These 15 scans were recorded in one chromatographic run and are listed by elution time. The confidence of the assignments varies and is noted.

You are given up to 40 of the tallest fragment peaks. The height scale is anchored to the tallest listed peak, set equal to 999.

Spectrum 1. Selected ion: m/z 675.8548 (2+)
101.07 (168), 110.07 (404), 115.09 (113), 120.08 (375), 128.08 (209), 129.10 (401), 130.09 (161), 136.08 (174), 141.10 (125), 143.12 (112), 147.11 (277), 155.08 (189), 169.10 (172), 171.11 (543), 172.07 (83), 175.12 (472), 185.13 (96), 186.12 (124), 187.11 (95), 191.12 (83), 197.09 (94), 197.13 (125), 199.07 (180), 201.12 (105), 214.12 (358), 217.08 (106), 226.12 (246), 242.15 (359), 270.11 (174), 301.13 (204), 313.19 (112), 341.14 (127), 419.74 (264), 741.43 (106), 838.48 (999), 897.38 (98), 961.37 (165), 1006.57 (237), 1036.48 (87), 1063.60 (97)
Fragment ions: 175.12: y_1, 199.07: b_2-H2O, 217.08: b_2, 226.12: internal AGP, 270.11: b_3-H2O, 419.74: y_8++, 741.43: y_7, 838.48: y_8, 1006.57: y_10, 1063.60: y_11
Candidates:
* DTAGPAPGPVLAER (90%)

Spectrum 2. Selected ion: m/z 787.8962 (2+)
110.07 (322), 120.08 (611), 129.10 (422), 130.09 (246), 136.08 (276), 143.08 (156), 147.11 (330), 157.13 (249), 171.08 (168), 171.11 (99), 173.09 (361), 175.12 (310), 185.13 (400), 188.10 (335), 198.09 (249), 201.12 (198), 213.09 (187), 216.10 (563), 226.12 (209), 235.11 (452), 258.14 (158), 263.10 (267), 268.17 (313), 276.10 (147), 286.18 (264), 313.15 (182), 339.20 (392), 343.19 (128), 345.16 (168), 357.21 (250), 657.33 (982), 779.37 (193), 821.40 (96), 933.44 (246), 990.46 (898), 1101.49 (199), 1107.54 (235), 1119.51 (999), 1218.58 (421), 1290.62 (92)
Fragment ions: 120.08: F immonium, 157.13: a_2, 171.11: internal AV, 173.09: internal AT, 175.12: y_1, 185.13: b_2, 268.17: b_3-H2O, 286.18: b_3, 339.20: b_4-H2O, 357.21: b_4, 657.33: y_5, 933.44: y_7, 990.46: y_8, 1101.49: y_9-H2O, 1119.51: y_9, 1218.58: y_10
Candidates:
* LATAVEGFEPEQQR (99%)

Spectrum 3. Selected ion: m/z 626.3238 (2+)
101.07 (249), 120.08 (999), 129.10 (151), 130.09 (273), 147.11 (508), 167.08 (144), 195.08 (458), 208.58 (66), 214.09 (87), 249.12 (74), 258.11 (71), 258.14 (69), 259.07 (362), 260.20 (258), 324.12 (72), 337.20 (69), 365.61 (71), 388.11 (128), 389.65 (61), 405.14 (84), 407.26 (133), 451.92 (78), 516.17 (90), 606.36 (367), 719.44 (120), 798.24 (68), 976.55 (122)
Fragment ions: 101.07: a_1, 120.08: F immonium, 129.10: y_1-H2O, 130.09: y_1-NH3, 147.11: y_1, 258.11: internal EQ, 259.07: b_2-NH3, 260.20: y_2, 388.11: b_3-NH3, 405.14: b_3, 407.26: y_3, 516.17: b_4-NH3, 606.36: y_5, 719.44: y_6, 976.55: y_8
Candidates:
* QM(+15.99)EQIAQFLK (99%)

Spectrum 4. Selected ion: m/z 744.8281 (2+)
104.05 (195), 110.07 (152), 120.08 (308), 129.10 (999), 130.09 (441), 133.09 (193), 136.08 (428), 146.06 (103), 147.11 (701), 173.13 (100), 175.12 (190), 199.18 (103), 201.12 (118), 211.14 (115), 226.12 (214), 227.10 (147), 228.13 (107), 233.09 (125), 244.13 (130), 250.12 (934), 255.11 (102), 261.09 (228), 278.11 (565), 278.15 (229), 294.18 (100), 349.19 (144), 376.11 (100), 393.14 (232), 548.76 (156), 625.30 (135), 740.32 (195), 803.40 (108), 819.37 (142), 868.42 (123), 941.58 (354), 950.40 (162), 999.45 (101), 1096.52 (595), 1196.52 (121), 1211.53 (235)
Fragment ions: 104.05: M immonium, 120.08: F immonium, 129.10: y_1-H2O, 130.09: y_1-NH3, 136.08: Y immonium, 147.11: y_1, 244.13: internal KD, 250.12: a_2, 261.09: b_2-NH3, 278.11: b_2, 278.15: y_2, 349.19: y_3, 376.11: b_3-NH3, 393.14: b_3, 548.76: y_9++, 625.30: y_5, 740.32: y_6, 868.42: y_7, 999.45: y_8, 1096.52: y_9, 1211.53: y_10
Candidates:
* NYDPMKDFEAMK (99%)

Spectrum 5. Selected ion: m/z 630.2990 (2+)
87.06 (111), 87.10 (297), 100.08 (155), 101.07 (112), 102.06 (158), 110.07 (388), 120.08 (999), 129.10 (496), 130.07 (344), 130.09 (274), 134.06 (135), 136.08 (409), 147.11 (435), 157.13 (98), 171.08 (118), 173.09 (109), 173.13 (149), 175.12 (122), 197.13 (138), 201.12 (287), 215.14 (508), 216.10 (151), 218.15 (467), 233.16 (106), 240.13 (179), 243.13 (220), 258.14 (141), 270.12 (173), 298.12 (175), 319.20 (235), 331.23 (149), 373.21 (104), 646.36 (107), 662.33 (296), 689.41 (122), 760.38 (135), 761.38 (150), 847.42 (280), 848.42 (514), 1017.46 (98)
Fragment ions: 102.06: E immonium, 120.08: F immonium, 129.10: y_1-H2O, 130.09: y_1-NH3, 136.08: Y immonium, 147.11: y_1, 215.14: a_2, 243.13: b_2, 1017.46: y_8
Candidates:
* LEFDTASYWK (60%)
* none of these (40%)

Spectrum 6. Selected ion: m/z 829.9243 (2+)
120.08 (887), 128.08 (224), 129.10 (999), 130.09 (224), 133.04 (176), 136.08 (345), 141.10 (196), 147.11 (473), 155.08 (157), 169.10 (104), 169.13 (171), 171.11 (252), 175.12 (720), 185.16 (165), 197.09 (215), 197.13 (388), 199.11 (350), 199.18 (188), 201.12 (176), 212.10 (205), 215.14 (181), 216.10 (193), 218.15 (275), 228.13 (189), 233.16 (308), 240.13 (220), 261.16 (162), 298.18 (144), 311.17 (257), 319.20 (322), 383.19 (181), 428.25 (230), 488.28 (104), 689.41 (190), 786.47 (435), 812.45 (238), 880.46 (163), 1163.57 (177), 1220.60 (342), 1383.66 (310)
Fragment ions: 120.08: F immonium, 136.08: Y immonium, 175.12: y_1, 880.46: y_8, 1163.57: y_11, 1220.60: y_12, 1383.66: y_13
Candidates:
* KFYGPEGPYGIFAGR (90%)

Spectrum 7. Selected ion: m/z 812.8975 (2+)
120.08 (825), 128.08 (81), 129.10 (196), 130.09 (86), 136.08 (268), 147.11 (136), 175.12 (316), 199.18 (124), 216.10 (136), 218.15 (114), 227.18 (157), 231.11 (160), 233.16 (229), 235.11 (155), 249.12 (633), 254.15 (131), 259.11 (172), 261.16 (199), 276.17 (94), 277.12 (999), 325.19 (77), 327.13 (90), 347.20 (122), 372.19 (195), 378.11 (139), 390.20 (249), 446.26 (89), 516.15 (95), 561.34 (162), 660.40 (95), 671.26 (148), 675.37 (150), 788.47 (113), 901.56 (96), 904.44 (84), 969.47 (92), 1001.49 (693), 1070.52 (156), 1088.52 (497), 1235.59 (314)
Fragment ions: 120.08: F immonium, 129.10: y_1-H2O, 130.09: y_1-NH3, 147.11: y_1, 218.15: y_2, 233.16: internal FL-CO, 235.11: internal FS, 249.12: a_2, 259.11: b_2-H2O, 261.16: internal FL, 277.12: b_2, 327.13: internal PND, 372.19: b_3-H2O, 390.20: b_3, 446.26: y_4, 675.37: y_7, 904.44: y_9, 1001.49: y_10, 1088.52: y_11, 1235.59: y_12
Candidates:
* EFLFSPNDSAADIAK (99%)

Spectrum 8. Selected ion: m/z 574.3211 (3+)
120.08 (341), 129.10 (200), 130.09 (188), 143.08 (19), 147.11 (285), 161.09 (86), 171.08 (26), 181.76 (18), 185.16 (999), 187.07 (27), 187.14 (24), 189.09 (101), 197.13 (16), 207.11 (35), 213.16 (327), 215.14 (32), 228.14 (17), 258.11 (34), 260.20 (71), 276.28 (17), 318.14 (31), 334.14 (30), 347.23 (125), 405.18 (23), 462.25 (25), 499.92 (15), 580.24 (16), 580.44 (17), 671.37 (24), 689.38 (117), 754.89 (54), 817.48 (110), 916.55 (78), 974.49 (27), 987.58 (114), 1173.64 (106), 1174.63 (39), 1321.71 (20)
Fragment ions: 120.08: F immonium, 129.10: y_1-H2O, 130.09: y_1-NH3, 147.11: y_1, 161.09: internal TS-CO, 171.08: internal TS-H2O, 185.16: a_2, 187.07: internal GE, 187.14: internal LT-CO, 189.09: internal TS, 197.13: internal LT-H2O, 213.16: b_2, 215.14: internal LT, 228.14: internal NL, 258.11: internal GEA, 260.20: y_2, 334.14: internal FGE, 347.23: y_3, 405.18: internal FGEA, 462.25: y_4, 671.37: y_6-H2O, 689.38: y_6, 817.48: y_7, 916.55: y_8, 987.58: y_9, 1173.64: y_11
Candidates:
* VLTSFGEAVKNLDSIK (99%)

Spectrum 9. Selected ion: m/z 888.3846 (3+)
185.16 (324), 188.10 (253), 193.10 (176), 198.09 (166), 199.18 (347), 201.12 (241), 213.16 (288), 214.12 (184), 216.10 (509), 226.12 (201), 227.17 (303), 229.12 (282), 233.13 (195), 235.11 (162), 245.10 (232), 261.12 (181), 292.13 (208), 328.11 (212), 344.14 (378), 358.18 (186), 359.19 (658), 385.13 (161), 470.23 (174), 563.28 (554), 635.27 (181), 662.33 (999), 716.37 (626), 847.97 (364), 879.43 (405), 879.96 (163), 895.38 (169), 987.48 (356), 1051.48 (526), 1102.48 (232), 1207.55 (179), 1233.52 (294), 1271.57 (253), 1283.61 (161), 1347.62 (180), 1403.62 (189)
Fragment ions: 201.12: a_2, 229.12: b_2, 328.11: internal PDD, 344.14: b_3, 358.18: internal PYP, 359.19: y_3, 385.13: internal PDDG, 635.27: b_5, 716.37: y_6, 879.43: y_7, 895.38: b_7, 987.48: y_9-CH4SO, 1051.48: y_9, 1271.57: y_11
Candidates:
* VEDYQPYPDDGLGYGDYPM(+15.99)LPDK (90%)

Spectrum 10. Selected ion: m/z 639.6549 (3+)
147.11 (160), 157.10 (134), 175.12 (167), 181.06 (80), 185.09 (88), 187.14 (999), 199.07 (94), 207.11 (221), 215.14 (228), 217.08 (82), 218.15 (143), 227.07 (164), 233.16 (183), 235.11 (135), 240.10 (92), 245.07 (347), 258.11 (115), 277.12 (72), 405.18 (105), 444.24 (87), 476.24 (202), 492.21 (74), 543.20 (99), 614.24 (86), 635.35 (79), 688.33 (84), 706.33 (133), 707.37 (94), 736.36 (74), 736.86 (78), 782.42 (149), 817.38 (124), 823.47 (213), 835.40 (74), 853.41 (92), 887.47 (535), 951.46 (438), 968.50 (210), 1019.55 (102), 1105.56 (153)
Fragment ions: 147.11: y_1, 187.14: a_2, 215.14: b_2, 218.15: y_2, 405.18: internal FEQ, 444.24: y_8-CH4SO++, 476.24: y_8++, 492.21: internal SFEQ, 688.33: b_6-H2O, 706.33: b_6, 835.40: b_7-H2O, 853.41: b_7, 887.47: y_8-CH4SO, 951.46: y_8
Candidates:
* TLSFEQFLPM(+15.99)M(+15.99)QTIAK (90%)

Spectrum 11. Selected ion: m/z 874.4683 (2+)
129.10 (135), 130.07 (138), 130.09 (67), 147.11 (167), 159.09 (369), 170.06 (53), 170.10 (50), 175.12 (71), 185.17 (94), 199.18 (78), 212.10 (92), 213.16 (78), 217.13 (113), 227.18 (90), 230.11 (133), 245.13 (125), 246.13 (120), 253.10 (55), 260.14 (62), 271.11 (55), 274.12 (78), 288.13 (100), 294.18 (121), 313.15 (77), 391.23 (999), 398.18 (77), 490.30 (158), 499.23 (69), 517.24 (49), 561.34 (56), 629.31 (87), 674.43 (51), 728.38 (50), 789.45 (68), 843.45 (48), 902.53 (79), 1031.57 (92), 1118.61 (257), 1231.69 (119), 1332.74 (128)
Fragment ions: 129.10: y_1-H2O, 130.09: y_1-NH3, 147.11: y_1, 159.09: W immonium, 212.10: internal TQ-H2O, 217.13: internal PF-CO, 230.11: internal TQ, 245.13: internal PF, 260.14: a_2, 288.13: b_2, 294.18: y_2, 391.23: y_3, 398.18: b_3-H2O, 490.30: y_4, 499.23: b_4-H2O, 517.24: b_4, 561.34: y_5, 674.43: y_6, 789.45: y_7, 902.53: y_8, 1118.61: y_10, 1231.69: y_11, 1332.74: y_12
Candidates:
* WTQTLSELDLAVPFK (99%)

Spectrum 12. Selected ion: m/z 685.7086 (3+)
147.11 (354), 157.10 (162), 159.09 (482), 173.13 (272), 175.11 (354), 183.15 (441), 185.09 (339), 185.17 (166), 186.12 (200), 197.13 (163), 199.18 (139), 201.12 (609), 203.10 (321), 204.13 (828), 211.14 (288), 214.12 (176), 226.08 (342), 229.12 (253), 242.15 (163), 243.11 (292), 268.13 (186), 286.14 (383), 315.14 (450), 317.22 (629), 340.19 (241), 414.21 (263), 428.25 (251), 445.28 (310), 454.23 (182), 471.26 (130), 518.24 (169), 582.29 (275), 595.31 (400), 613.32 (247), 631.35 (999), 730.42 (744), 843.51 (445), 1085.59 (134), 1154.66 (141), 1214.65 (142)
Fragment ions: 147.11: y_1, 159.09: W immonium, 173.13: internal TV-CO, 175.11: a_2, 183.15: internal LP-CO, 185.09: b_2-H2O, 186.12: y_2-H2O, 201.12: internal TV, 203.10: b_2, 204.13: y_2, 211.14: internal LP, 229.12: internal DL, 242.15: internal QL, 243.11: internal NQ, 286.14: b_3-H2O, 315.14: internal WQ, 317.22: y_3, 340.19: internal PIE, 414.21: internal VWQ, 428.25: y_4-NH3, 445.28: y_4, 454.23: internal PIEN, 518.24: b_5, 582.29: internal PIENQ, 613.32: b_6-H2O, 631.35: y_5, 730.42: y_6, 843.51: y_7, 1214.65: y_10
Candidates:
* TTTVDLPIENQLVWQIGK (99%)

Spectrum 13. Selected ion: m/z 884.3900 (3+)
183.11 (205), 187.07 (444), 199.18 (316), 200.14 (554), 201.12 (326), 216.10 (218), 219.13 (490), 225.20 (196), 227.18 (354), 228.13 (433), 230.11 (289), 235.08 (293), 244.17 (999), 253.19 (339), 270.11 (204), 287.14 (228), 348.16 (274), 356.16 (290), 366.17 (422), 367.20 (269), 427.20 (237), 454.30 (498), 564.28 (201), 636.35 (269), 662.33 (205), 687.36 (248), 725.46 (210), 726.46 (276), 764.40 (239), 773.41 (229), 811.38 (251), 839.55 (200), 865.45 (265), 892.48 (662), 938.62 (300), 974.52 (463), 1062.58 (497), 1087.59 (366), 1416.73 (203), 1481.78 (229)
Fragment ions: 187.07: b_2, 201.12: y_2-H2O, 219.13: y_2, 270.11: b_3-H2O, 348.16: y_3-H2O, 366.17: y_3
Candidates:
* DATQQGFVNFHYDDFIQC(+57.02)VM(+15.99)SI (60%)
* none of these (40%)

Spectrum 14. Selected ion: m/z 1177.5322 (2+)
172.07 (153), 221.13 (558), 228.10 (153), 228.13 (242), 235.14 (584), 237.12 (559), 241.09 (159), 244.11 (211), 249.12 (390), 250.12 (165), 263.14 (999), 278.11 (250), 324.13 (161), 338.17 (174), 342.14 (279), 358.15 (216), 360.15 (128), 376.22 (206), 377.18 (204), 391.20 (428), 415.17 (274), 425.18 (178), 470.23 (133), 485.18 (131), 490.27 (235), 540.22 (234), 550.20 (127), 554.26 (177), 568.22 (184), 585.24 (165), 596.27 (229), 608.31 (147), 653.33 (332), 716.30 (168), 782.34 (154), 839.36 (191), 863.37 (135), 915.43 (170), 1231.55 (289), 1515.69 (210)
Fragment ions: 172.07: internal NG, 221.13: internal TF-CO, 228.13: internal IN, 235.14: a_2, 237.12: y_2, 244.11: internal GW, 249.12: internal TF, 250.12: internal NY-CO, 263.14: b_2, 278.11: internal NY, 338.17: y_3, 358.15: internal GWN, 360.15: internal NGST, 376.22: b_3, 391.20: internal YIN, 415.17: internal GWNG, 425.18: internal NYF, 490.27: b_4, 554.26: internal YINY, 596.27: y_6, 653.33: b_5, 839.36: y_8, 915.43: b_7, 1231.55: b_10, 1515.69: b_13
Candidates:
* VYINYFDMNAANVGWNGSTFA (99%)

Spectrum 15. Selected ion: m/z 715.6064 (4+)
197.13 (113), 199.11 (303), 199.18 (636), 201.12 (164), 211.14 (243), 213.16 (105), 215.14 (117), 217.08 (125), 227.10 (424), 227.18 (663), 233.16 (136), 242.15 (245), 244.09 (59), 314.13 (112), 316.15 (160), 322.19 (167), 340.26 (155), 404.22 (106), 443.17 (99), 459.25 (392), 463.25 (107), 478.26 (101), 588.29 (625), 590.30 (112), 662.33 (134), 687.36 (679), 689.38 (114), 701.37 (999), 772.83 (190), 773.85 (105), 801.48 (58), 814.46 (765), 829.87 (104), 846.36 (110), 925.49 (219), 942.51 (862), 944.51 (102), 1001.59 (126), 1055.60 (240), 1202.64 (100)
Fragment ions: 199.11: internal PE-CO, 199.18: internal IL-CO, 211.14: b_2, 217.08: internal ES, 227.10: internal PE, 227.18: internal IL, 242.15: internal LQ, 244.09: internal DQ, 314.13: internal PES, 316.15: internal SEV, 322.19: y_2, 443.17: internal PESE, 459.25: y_3, 463.25: y_7-NH3++, 588.29: y_4, 701.37: y_5, 814.46: y_6, 925.49: y_7-NH3, 942.51: y_7, 1055.60: y_8
Candidates:
* LPESEVAGTHYTEDQFLQILEHFR (90%)

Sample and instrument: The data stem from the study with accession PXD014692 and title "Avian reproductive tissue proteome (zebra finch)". Organism: Taeniopygia guttata. Experimental condition: run type: fraction series; extract: RIPA buffer protein extract, SDS-PAGE in-gel tryptic digest. Proteolytic enzyme: trypsin. Setup: Q Exactive, HCD.